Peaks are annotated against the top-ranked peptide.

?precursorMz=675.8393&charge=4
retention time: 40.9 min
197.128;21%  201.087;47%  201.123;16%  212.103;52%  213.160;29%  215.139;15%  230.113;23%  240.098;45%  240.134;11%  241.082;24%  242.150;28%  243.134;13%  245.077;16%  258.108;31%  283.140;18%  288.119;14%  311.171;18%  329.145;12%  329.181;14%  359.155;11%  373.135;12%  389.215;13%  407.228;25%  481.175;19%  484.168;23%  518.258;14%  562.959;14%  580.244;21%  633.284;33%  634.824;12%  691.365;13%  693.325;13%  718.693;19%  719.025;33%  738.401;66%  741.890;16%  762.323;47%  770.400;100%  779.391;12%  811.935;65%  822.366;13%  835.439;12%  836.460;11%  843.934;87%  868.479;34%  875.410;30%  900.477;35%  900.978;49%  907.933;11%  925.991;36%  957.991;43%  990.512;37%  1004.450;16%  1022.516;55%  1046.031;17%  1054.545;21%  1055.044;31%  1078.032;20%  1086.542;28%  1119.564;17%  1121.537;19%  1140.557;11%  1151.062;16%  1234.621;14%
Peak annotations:
mz,ion
836.460,y6
634.824,y9^2 +REM[Oxidation]
691.365,y10^2 +I
741.890,y11^2 +T
770.400,y12^2 +G
843.934,y13^2 +F
562.959,y13^3
900.477,y14^2 +L
957.991,y15^2 +D
1022.516,y16^2 +E
1086.542,y17^2 +Q
1151.062,y18^2 +E
242.150,b3 +VAA
329.181,b4 +S
738.401,y12-CH4SO^2
811.935,y13-CH4SO^2
868.479,y14-CH4SO^2
925.991,y15-CH4SO^2
990.512,y16-CH4SO^2
1054.545,y17-CH4SO^2
1078.032,y17-NH3^2
311.171,b4-H2O
212.103,int. AAS-H2O
230.113,int. AAS
288.119,int. SAE
329.145,int. AEQ
359.155,int. ASAE
373.135,int. QED
900.978,y14^2+i
1055.044,y17-CH4SO^2+i
Ranked matches: {"VAASAEQEDLFGTIREM[Oxidation]YQKLER": 0.99}
Chemical formula: C116H186N32O40S; Intensity explained: 58%; Species: Aliivibrio salmonicida; Observed mass: 2699.328 Da

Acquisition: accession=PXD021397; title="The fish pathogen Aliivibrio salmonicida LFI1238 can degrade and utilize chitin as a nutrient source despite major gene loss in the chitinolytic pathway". Taxonomy: Aliivibrio salmonicida LFI1238. The sample: strain: LFI1238; medium: minimal medium with 1% beta-chitin as sole carbon source; time: mid-exponential phase. Protease used: trypsin. Acquired on Q Exactive with HCD.